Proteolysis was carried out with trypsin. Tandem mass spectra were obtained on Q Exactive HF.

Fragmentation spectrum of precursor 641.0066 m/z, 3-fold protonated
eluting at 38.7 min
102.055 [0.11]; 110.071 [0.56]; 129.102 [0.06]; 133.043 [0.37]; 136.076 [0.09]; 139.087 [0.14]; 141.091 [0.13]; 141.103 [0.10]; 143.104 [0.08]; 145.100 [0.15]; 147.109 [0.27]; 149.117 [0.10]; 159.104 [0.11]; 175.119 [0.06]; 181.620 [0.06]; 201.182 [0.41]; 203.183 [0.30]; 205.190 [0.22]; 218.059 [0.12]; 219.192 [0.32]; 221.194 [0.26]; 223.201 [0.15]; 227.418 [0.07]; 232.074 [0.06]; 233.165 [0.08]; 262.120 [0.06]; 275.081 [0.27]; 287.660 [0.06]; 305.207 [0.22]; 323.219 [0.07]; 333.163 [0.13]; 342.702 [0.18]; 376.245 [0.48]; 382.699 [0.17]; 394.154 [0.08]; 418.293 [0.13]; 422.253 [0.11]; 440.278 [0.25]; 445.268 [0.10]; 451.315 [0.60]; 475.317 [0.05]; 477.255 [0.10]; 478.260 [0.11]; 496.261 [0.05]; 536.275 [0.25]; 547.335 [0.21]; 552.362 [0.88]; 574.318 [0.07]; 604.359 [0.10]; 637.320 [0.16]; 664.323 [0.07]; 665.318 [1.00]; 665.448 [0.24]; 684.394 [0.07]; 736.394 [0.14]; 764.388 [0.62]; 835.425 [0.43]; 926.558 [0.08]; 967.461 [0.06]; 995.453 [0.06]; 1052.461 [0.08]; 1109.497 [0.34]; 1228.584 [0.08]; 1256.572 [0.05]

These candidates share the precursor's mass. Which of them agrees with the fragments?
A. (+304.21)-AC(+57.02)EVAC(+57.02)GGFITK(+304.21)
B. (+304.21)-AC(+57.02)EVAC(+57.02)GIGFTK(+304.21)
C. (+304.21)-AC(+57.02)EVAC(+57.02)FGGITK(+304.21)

Candidate A: (+304.21)-AC(+57.02)EVAC(+57.02)GGFITK(+304.21).

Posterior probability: 99%
Ions assigned:
| m/z | ion |
|---|---|
| 451.315 | y1 |
| 552.362 | y2 |
| 665.448 | y3 |
| 926.558 | y6 |
| 376.245 | b1 |
| 536.275 | b2 |
| 665.318 | b3 |
| 764.388 | b4 |
| 835.425 | b5 |
| 995.453 | b6 |
| 1052.461 | b7 |
| 1109.497 | b8 |
| 1256.572 | b9 |
| 637.320 | a3 |
| 736.394 | a4 |
| 967.461 | a6 |
| 218.059 | internal C(+57.02)G |
| 232.074 | internal AC(+57.02) |
| 275.081 | internal C(+57.02)GG |
| 102.055 | immonium E |
| 133.043 | immonium C(cam) |